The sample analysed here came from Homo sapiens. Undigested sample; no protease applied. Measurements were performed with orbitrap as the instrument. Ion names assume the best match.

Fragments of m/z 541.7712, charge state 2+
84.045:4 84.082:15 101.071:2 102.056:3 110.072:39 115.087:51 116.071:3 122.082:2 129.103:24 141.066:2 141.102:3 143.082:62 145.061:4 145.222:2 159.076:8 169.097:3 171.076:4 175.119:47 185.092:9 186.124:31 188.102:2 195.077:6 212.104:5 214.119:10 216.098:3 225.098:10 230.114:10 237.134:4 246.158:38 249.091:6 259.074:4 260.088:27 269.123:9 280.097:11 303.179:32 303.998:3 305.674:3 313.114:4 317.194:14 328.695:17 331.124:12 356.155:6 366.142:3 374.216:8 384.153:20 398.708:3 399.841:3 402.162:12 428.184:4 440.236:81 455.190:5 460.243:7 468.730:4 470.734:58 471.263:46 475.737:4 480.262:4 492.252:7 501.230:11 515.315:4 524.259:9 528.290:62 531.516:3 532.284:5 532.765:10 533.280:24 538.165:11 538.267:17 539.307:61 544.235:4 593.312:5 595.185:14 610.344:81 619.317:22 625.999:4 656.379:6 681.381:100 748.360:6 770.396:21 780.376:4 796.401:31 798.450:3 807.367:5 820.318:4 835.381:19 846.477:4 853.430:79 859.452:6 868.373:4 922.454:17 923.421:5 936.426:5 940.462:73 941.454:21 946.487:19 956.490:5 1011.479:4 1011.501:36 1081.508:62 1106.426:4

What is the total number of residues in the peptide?
11 residues in total.

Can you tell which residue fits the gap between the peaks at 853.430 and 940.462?
Gap 87.032: serine (S), residue mass 87.032.

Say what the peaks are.
175.119: y1, 303.179: y2, 440.236: y3, 539.307: y4, 610.344: y5, 305.674: y5(2+), 681.381: y6, 796.401: y7, 398.708: y7(2+), 853.430: y8, 940.462: y9, 470.734: y9(2+), 1011.501: y10, 143.082: b2, 230.114: b3, 402.162: b5, 544.235: b7, 593.312: y5-NH3, 922.454: y9-H2O, 212.104: b3-H2O, 269.123: b4-H2O, 384.153: b5-H2O, 455.190: b6-H2O, 115.087: a2, 532.765: prec-H2O(2+), 141.066: int. AS-H2O, 145.061: int. SG, 159.076: int. AS, 216.098: int. ASG, 237.134: int. VH, 260.088: int. SGD, 331.124: int. ASGD, 84.045: immonium Q-NH3, 101.071: immonium Q, 110.072: immonium H

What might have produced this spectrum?
AASGDAAVHQR [confident, 99%]